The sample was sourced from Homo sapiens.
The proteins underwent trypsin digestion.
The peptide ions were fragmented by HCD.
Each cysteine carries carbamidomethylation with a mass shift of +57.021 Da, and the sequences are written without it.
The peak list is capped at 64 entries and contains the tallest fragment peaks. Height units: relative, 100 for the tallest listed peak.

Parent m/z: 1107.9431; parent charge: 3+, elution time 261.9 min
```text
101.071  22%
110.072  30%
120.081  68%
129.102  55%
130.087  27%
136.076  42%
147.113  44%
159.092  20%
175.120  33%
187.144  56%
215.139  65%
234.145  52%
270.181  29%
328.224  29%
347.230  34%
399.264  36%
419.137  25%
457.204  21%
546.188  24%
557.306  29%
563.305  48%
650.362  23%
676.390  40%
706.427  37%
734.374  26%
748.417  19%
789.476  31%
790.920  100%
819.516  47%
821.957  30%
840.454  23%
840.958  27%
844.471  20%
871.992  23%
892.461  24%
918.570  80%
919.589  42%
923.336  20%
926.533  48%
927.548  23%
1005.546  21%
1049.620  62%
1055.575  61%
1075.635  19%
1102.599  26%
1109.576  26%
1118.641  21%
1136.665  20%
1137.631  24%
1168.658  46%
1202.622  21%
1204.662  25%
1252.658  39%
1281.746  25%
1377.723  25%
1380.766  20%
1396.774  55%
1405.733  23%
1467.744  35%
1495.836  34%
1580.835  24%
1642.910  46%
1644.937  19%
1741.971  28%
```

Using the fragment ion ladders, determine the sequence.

Precursor at m/z 1107.9431 and 3+, hence neutral mass 3320.807 Da.

y fragments, read from the C-terminus, starting with one water and one proton (19.018):
y1 147.113: +128.095 = K
y2 234.145: +87.032 = S
y3 347.230: +113.085 = L/I
y5 563.305: +216.075 = a gap that could be D + T, or E + S
y6 676.390: +113.085 = L/I
y7 789.476: +113.086 = L/I
y8 926.533: +137.057 = H
y9 1055.575: +129.042 = E
y10 1168.658: +113.083 = L/I
y11 1281.746: +113.088 = L/I
y12 1396.774: +115.028 = D
y13 1495.836: +99.062 = V
y14 1642.910: +147.074 = F
y15 1741.971: +99.061 = V
Remainder from the last y ion to MH+: 1579.84 = a gap, left open

b series read N-terminus first; origin at a proton (1.007):
b2 215.139: +214.132 = a gap that could be L/I + T
b3 328.224: +113.085 = L/I
b4 399.264: +71.040 = A
b 706.427: +307.163 = a gap, left open
b 819.516: +113.089 = L/I
b 918.570: +99.054 = V
b 1049.620: +131.050 = M
b 1467.744: +418.124 = a gap, left open
b 1580.835: +113.091 = L/I

So far the sequence reads [gap 214.132]LA[gap 307.163]LVM[gap 418.124]LVFVDLLEHLL[gap 216.075]LSK, with masses in place of the unread parts. Each L may be isoleucine.

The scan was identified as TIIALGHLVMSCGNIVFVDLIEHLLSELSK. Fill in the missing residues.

214.132: TI, 214.132 by calculation
307.163: LGH, 307.164 by calculation
418.124: SC[+57.0215]GN, 418.127 by calculation
216.075: SE, 216.075 by calculation
The whole peptide comes to 3320.788 Da, against 3320.807 measured.

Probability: 0.99
Peak labels:
b15(2+) 790.920
b9 918.570
immonium F 120.081
b2 215.139
b10 1049.620
y9 1055.575
a2 187.144
y12 1396.774
y1-H2O 129.102
y2 234.145
y5 563.305
y8 926.533
b8 819.516
y14 1642.910
y10 1168.658
y1 147.113
y6 676.390
b7 706.427
b4 399.264
b14 1467.744
y3 347.230
y13 1495.836
y7 789.476
immonium H 110.072
y14(2+) 821.957
b3 328.224
y15 1741.971
b16(2+)+i 840.958
y1-NH3 130.087
b14(2+) 734.374
int. SCGN 419.137
y11 1281.746
b15 1580.835
b16(2+) 840.454
y25(2+) 1405.733
b11-H2O 1118.641
y21(2+) 1202.622
y13(2+) 748.417